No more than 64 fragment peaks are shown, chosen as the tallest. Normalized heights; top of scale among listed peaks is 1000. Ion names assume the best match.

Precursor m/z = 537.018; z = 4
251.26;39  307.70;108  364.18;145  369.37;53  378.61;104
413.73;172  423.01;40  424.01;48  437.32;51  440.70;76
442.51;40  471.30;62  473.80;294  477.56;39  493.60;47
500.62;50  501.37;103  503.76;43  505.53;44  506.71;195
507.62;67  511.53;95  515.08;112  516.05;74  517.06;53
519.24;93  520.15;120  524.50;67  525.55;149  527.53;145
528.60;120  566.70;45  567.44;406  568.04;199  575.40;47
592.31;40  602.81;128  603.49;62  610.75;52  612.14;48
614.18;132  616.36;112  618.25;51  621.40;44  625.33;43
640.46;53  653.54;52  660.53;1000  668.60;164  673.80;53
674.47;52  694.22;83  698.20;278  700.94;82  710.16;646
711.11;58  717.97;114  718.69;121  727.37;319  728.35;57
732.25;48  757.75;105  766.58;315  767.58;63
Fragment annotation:
519.24 → y9(2+)
567.44 → y10(2+)
602.81 → y11(2+)
660.53 → y12(2+)
710.16 → y13(2+)
473.80 → y13(3+)
766.58 → y14(2+)
511.53 → y14(3+)
501.37 → b4
614.18 → b5
307.70 → b5(2+)
727.37 → b6
364.18 → b6(2+)
413.73 → b7(2+)
506.71 → b9(2+)
728.35 → b6 M+1
First choice: HSM[Oxidation]ELLVDAPMDM[Oxidation]GLGIKR
Probability correct: 0.60
Competing matches: HSM[Oxidation]ELLVDAPM[Oxidation]DMGLGIKR (0.40)
These differ only in where the modification sits.
Neutral mass: 2144.043 Da

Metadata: Species in the dataset: Bathymodiolus thermophilus and Bathymodiolus azoricus. Recorded for this sample: material: gill tissue. Enzyme used for proteolysis: trypsin. MS2 resolution: low (0.5 m/z tolerance).